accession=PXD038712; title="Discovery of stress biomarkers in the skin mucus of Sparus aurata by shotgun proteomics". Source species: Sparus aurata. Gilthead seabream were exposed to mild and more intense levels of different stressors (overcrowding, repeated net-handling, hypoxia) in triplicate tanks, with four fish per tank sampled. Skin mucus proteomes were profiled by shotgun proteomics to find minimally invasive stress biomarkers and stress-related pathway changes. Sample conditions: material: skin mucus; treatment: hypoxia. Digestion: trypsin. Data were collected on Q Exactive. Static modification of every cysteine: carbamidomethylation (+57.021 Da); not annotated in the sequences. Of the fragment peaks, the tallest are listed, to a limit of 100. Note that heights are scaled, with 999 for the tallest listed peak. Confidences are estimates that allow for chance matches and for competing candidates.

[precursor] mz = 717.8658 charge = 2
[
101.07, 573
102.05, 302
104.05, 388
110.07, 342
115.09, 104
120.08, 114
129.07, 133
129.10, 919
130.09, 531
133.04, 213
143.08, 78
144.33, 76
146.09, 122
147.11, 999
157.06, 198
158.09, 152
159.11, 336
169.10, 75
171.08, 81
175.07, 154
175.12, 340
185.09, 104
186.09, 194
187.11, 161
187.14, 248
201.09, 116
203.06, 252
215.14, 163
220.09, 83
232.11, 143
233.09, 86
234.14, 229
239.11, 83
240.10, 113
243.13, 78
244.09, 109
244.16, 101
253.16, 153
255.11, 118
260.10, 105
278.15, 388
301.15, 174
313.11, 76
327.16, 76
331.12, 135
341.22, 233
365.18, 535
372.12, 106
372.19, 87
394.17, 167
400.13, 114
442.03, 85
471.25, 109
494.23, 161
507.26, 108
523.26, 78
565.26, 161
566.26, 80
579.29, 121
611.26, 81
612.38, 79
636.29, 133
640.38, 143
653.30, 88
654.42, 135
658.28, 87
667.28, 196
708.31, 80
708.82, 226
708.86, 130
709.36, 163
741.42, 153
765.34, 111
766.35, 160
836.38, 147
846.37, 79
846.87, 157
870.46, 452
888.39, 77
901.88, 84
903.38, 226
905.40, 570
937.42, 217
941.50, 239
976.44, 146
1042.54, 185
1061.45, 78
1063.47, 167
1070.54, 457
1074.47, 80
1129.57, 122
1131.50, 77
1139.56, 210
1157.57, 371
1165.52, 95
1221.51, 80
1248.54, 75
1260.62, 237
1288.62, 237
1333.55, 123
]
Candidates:
  LREQLTEAESMK [99%]
Share of listed intensity explained: 46%; Bond coverage: 8 of 11; Neutral mass: 1433.717 Da
Annotation: y1 = 147.11, y1-H2O = 129.10, imm(Q) = 101.07, y3 = 365.18, y1-NH3 = 130.09, b9 = 1070.54, b7 = 870.46, imm(M) = 104.05, y2 = 278.15, b10 = 1157.57, imm(E) = 102.05, b8 = 941.50, b11 = 1288.62, a11 = 1260.62, b10-H2O = 1139.56, a9 = 1042.54, precursor-H2O^2 iso1 = 709.36, y5 = 565.26, y4 = 494.23, b2-NH3 = 253.16, b6 = 741.42, b5 = 640.38, b11-NH3^2 = 636.29, precursor-H2O^2 = 708.86, b10^2 = 579.29, b8^2 = 471.25, y10 = 1165.52, a5 = 612.38
Likely interfering peptide: SDQQCVVSDGHTAEELCSK, charge 3, m/z 717.31; its peaks: b2 = 203.06, y2 = 234.14, b3 = 331.12, y3 = 394.17, y4 = 507.26, y6 = 765.34, y7 = 836.38, y8 = 937.42, y10 = 1131.50